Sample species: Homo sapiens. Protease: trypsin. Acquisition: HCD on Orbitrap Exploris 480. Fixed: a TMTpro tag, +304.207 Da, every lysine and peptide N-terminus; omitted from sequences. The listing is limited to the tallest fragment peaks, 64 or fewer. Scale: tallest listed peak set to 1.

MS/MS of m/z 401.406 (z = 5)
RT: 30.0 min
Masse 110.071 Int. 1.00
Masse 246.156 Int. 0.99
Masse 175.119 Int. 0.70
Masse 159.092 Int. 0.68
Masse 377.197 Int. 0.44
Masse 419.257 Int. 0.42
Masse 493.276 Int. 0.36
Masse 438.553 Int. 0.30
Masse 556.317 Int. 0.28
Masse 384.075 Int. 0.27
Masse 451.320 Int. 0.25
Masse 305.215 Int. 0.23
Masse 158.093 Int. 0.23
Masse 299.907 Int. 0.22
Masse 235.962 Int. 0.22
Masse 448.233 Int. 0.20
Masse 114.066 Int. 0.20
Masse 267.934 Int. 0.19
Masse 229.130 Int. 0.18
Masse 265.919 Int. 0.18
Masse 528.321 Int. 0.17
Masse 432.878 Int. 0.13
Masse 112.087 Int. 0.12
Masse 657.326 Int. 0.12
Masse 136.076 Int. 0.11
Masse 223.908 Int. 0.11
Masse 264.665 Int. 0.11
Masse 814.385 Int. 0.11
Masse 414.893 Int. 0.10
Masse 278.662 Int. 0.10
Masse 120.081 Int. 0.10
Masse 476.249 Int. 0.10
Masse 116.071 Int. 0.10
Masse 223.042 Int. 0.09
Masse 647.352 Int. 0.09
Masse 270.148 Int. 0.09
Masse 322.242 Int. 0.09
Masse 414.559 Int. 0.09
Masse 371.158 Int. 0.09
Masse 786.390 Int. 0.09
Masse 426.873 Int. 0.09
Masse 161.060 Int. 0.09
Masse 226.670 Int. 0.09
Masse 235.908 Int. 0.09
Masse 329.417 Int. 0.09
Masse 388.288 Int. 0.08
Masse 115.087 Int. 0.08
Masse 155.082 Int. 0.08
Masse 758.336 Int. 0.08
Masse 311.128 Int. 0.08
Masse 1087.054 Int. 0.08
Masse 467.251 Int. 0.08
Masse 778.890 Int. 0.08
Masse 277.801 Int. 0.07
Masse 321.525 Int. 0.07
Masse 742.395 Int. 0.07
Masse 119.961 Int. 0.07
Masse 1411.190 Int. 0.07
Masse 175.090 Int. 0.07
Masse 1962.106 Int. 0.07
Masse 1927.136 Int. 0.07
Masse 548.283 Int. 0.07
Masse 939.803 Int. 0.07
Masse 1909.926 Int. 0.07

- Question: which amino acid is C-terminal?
  R, that is, arginine.

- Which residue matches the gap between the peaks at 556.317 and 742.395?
  Gap 186.078: tryptophan (W), residue mass 186.079.

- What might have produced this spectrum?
  1. NHWHYRDLEAMAR - confident

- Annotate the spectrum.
  175.119 [y1] | 246.156 [y2] | 377.197 [y3] | 448.233 [y4] | 419.257 [b1] | 556.317 [b2] | 278.662 [b2^2+] | 742.395 [b3] | 657.326 [b7^2+] | 438.553 [b7^3+] | 476.249 [b8^3+] | 158.093 [y1-NH3] | 229.130 [y2-NH3] | 270.148 [b2-NH3^2+] | 528.321 [a2] | 548.283 [internal YRDL] | 110.071 [immonium H] | 112.087 [immonium R-NH3] | 136.076 [immonium Y] | 159.092 [immonium W] | 305.215 [intact tag]

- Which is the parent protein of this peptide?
  Surfeit locus protein 1 (SURF1, Q15526), residues 225 to 237.

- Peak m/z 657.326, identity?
  The m/z 657.326 peak is b7^2+, meaning the first 7 residues (NHWHYRD), charge 2+.

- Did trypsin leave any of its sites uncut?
  1; cleavage was missed after R6.

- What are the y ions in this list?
  y1, y2, y3 and y4.